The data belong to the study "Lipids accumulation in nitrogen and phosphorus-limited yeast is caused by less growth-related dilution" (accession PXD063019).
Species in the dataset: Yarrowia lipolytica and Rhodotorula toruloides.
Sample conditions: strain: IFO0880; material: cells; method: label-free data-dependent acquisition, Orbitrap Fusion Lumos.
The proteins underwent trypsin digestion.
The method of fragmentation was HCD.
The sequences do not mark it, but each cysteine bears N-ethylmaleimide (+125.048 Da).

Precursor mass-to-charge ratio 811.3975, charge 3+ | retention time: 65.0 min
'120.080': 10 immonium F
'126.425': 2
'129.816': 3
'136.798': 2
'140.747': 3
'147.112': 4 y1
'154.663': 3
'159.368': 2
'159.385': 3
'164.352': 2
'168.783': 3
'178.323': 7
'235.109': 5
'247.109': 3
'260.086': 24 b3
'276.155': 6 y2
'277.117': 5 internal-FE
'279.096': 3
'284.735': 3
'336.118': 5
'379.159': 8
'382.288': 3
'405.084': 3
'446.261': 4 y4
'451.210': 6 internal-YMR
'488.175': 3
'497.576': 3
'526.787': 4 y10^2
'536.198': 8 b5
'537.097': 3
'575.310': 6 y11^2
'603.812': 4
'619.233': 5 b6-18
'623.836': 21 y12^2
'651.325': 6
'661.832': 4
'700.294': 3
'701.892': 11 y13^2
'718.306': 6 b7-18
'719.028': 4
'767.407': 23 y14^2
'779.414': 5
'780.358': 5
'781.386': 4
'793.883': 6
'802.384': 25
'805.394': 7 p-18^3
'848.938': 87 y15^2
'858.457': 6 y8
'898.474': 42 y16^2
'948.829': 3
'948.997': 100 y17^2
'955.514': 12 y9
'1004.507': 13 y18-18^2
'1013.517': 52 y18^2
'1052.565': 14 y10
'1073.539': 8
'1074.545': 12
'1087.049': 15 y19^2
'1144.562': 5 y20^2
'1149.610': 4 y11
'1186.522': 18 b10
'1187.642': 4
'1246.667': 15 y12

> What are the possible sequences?
SGDFETVYMRPPPPPSDIAVEK
Estimated probability: 0.99